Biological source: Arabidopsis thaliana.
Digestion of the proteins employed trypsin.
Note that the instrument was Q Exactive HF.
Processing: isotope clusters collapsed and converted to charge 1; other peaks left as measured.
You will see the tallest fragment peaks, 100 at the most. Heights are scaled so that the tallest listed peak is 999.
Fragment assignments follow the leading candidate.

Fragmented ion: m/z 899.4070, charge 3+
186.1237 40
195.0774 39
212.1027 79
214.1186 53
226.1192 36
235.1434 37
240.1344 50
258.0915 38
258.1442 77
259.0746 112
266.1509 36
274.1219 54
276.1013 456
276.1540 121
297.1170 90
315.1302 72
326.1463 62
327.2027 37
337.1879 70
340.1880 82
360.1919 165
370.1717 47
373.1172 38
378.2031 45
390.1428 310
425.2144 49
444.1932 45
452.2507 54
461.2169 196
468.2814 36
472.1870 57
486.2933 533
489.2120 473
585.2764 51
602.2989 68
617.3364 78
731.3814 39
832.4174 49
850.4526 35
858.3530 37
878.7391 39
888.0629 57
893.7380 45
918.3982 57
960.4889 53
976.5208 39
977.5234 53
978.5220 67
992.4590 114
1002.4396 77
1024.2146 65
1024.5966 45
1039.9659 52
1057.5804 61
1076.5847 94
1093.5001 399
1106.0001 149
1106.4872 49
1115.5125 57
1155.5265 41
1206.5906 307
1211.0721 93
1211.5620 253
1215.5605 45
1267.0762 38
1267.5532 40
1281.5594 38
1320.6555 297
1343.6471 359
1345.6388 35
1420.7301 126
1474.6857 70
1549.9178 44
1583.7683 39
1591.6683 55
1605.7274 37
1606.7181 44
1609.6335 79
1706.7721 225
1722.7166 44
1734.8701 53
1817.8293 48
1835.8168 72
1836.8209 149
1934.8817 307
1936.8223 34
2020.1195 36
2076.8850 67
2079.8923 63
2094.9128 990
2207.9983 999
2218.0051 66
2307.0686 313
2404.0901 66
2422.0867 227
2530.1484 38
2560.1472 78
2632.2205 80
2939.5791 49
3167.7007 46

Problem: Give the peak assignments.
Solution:
y2: 276.1540
y4: 486.2933
y5: 617.3364
y6: 731.3814
y7: 832.4174
y8: 992.4590
y9: 1093.5001
y10: 1206.5906
y11: 1343.6471
y12: 1474.6857
y13: 1605.7274
y14: 1706.7721
y15: 1835.8168
y16: 1934.8817
y17: 2094.9128
y18: 2207.9983
y19: 2307.0686
y20++: 1211.0721
b2: 276.1013
b3: 390.1428
b4: 489.2120
b5: 602.2989
b17: 2079.8923
y2-H2O: 258.1442
y4-H2O: 468.2814
y17-H2O: 2076.8850
y20-NH3: 2404.0901
b2-CH4SO: 212.1027
b2-H2O: 258.0915
b2-NH3: 259.0746
b3-CH4SO: 326.1463
b3-NH3: 373.1172
b4-CH4SO: 425.2144
b4-NH3: 472.1870
b5-NH3: 585.2764
a4: 461.2169
p-NH3+++: 893.7380
NV-CO internal: 186.1237
NV internal: 214.1186
IC(cam) internal: 274.1219
NVI internal: 327.2027
PIE internal: 340.1880
TNMP internal: 444.1932
y13 isotope: 1606.7181
y15 isotope: 1836.8209

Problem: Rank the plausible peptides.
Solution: M(ox)QNVIC(cam)VETMMHLTC(cam)TNMPIEK
Probability: 99%

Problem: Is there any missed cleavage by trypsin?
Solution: Zero.

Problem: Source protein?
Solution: Methylenetetrahydrofolate reductase (NADH) 1 (MTHFR1, Q9SE60), residues 70 to 91.